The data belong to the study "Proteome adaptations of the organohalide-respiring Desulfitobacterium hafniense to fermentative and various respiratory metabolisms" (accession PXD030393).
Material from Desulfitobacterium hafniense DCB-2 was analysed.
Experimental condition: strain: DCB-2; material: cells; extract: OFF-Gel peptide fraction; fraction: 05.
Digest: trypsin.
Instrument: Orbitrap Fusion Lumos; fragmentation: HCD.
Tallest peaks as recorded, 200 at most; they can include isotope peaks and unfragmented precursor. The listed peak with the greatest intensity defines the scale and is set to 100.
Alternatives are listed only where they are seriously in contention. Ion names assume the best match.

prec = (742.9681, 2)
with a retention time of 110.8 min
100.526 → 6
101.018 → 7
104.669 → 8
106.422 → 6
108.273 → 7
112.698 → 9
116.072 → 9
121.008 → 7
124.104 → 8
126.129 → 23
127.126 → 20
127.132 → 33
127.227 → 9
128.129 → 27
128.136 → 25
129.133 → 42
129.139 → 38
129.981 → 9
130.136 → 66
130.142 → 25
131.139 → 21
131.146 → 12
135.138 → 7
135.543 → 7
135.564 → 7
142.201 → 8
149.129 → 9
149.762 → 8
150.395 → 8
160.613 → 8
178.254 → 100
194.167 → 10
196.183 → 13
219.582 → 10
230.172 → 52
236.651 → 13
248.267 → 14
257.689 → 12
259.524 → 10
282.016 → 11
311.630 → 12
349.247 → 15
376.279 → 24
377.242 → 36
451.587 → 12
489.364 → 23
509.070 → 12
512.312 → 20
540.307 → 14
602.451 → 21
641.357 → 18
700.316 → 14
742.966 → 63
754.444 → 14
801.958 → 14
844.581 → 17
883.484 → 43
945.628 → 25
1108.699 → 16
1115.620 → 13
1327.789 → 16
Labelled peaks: 376.279 -> y1 | 489.364 -> y2 | 602.451 -> y3 | 754.444 -> b5 | 883.484 -> b6 | 742.966 -> parent 2+ | 230.172 -> intact tag | 126.129 -> reporter | 127.126 -> reporter | 127.132 -> reporter | 128.129 -> reporter | 128.136 -> reporter | 129.133 -> reporter | 129.139 -> reporter | 130.136 -> reporter | 130.142 -> reporter | 131.139 -> reporter | 131.146 -> reporter
Sequences that fit: {"(tmt)-QGIPEELLK(tmt)": 0.90}
PTMs: a TMT 6/10/11-plex tag on the N-terminus and a TMT 6/10/11-plex tag on K9 | Chemical formula: C62[13C]8H119N13[15N]2O19 | Theoretical neutral mass: 1483.9016 Da | Error: +13.5 ppm | Bond coverage: 4 of 8 | Protein: Putative gluconeogenesis factor (Dhaf_4721, B8FXW5) | Location: 372-380 | Order not shown by the fragments: Q1-E5